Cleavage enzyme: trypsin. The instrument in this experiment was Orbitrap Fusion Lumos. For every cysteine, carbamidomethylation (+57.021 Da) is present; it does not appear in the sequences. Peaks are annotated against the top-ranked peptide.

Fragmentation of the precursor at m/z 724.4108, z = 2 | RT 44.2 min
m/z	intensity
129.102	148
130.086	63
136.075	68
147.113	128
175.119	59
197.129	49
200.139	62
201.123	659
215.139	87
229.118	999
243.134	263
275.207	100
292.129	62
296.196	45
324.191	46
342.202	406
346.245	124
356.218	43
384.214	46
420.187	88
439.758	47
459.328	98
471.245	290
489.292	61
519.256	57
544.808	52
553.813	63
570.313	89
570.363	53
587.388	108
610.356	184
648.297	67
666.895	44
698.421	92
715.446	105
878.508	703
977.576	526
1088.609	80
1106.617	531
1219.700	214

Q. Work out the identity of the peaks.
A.
147.113 y1 +K
275.207 y2 +K
346.245 y3 +A
459.328 y4 +I
587.388 y5 +Q
715.446 y6 +Q
878.508 y7 +Y
439.758 y7++
977.576 y8 +V
489.292 y8++
1106.617 y9 +E
553.813 y9++
1219.700 y10 +L
610.356 y10++
666.895 y11++ +L
229.118 b2 +DL
342.202 b3 +L
471.245 b4 +E
570.313 b5 +V
129.102 y1-H2O
130.086 y1-NH3
570.363 y5-NH3
698.421 y6-NH3
1088.609 y9-H2O
544.808 y9-H2O++
324.191 b3-H2O
201.123 a2
200.139 int(AK)
215.139 int(LE-CO)
243.134 int(LE)
292.129 int(YQ)
356.218 int(LLE)
420.187 int(YQQ)
519.256 int(VYQQ)
136.075 Imm-Y

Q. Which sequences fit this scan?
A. DLLEVYQQIAKK
Confidence: almost certain